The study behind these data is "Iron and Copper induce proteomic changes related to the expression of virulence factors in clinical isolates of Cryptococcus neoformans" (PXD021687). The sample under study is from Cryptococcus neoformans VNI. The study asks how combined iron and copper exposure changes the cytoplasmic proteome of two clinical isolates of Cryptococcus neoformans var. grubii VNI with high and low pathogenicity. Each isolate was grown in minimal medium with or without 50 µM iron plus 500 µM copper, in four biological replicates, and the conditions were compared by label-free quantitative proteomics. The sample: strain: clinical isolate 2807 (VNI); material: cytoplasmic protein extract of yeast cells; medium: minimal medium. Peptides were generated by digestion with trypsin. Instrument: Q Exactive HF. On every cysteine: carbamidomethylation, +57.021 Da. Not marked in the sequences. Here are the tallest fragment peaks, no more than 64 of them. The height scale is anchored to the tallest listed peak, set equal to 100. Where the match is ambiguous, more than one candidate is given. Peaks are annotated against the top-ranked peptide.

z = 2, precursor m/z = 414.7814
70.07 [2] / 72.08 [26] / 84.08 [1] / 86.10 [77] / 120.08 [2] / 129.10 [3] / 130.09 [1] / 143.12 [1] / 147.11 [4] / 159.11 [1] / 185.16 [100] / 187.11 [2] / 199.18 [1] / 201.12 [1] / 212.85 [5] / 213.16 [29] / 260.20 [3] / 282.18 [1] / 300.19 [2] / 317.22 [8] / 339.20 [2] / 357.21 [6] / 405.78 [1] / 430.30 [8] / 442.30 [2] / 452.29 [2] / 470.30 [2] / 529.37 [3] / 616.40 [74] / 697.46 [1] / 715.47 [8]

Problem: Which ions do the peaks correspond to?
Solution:
72.08 → imm V
84.08 → imm K-NH3
86.10 → imm L/I
129.10 → y1-H2O
130.09 → y1-NH3
147.11 → y1
159.11 → int. VS-CO
185.16 → a2
187.11 → int. VS
213.16 → b2
260.20 → y2
282.18 → b3-H2O
300.19 → b3
317.22 → y3
357.21 → int. SVIG
405.78 → p-H2O++
430.30 → y4
529.37 → y5
616.40 → y6
697.46 → y7-H2O
715.47 → y7

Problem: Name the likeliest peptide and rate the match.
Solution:
1. LVSVIGLK, probability 98%

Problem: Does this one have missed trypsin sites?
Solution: Zero.

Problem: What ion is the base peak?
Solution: Identity of m/z 185.16: a2 - the first 2 residues (LV), charge 1+, minus CO.

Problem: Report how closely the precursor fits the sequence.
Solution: Error +0.3 ppm vs. calculated m/z 414.7813.

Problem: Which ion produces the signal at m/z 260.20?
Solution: Identity of m/z 260.20: y2 - the last 2 residues (LK), charge 1+.